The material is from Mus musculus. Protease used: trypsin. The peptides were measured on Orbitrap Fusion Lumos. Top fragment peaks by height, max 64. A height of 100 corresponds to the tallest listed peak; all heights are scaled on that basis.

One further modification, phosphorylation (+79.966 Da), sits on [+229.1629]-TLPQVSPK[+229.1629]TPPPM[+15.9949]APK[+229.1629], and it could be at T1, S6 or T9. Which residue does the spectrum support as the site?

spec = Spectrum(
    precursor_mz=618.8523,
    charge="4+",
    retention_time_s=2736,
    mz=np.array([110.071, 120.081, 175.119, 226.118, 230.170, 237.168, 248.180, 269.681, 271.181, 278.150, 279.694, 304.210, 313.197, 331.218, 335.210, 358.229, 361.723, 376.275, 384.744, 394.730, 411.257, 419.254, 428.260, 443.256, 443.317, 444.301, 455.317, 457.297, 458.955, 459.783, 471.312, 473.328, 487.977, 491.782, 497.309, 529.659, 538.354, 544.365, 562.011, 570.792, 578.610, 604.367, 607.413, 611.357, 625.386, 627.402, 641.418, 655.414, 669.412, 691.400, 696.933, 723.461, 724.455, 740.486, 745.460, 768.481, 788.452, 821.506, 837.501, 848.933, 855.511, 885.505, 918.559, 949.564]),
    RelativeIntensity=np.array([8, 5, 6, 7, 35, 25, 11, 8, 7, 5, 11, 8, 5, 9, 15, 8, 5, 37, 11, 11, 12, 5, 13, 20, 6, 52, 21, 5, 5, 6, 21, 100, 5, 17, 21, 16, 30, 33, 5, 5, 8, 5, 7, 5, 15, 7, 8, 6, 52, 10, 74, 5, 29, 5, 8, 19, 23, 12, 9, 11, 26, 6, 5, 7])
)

Looking at b8 2+ at 655.414 and b6 at 855.511, the match is with T9, not with S6. Take b2 at 444.301, b4 at 669.412 and b6 at 855.511: this evidence fits T9 and not T1. Position of the modification: T9. Written out: [+229.1629]-TLPQVSPK[+229.1629]T[+79.9663]PPPM[+15.9949]APK[+229.1629].

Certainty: 0.98
Labelled peaks: 376.275 y1; 473.328 y2; 237.168 y2 2+; 544.365 y3; 691.400 y4; 788.452 y5; 394.730 y5 2+; 885.505 y6; 443.256 y6 2+; 491.782 y7 2+; 331.218 b1; 444.301 b2; 669.412 b4; 768.481 b5; 855.511 b6; 655.414 b8 2+; 455.317 y2-H2O; 627.402 y4-CH4SO; 724.455 y5-CH4SO; 821.506 y6-CH4SO; 411.257 y6-CH4SO 2+; 918.559 y7-CH4SO; 459.783 y7-CH4SO 2+; 837.501 b6-H2O; 696.933 b9-H3PO4 2+; 745.460 b10-H3PO4 2+; 641.418 a4; 740.486 a5; 226.118 internal PQ; 230.170 intact tag